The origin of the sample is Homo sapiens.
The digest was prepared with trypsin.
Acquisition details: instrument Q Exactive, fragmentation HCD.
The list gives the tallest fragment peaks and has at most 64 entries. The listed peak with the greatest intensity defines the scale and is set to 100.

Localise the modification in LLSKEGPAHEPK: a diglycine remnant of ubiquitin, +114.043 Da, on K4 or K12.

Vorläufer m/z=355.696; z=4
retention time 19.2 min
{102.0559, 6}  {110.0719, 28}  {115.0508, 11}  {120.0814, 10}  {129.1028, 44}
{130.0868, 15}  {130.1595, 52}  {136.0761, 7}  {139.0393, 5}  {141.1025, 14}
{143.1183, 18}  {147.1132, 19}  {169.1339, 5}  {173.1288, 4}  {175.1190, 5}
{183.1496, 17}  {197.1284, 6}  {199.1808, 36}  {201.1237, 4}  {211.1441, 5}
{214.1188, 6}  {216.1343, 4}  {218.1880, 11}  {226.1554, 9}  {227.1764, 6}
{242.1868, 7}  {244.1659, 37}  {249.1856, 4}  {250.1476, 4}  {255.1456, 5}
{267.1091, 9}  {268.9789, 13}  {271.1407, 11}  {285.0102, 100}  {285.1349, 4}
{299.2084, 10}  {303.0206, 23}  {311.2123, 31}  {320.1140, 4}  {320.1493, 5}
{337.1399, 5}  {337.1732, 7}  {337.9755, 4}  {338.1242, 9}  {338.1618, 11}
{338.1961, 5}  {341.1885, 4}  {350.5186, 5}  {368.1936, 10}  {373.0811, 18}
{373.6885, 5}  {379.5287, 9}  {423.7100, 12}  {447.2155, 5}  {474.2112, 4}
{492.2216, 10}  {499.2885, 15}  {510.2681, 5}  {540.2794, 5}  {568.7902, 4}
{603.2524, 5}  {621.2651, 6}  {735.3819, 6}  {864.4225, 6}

site: K4 | peptide: LLSK[+114.0429]EGPAHEPK. The ion evidence from y1 at 147.1132, y2 at 244.1659 and y7 2+ at 368.1936 matches a modified K4 and not a modification on K12.

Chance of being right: 99%
Peak annotations:
147.1132  y1
244.1659  y2
510.2681  y4
735.3819  y7
368.1936  y7 2+
864.4225  y8
227.1764  b2
129.1028  y1-H2O
130.0868  y1-NH3
226.1554  y2-H2O
423.7100  y8-H2O 2+
199.1808  a2
102.0559  immonium E
110.0719  immonium H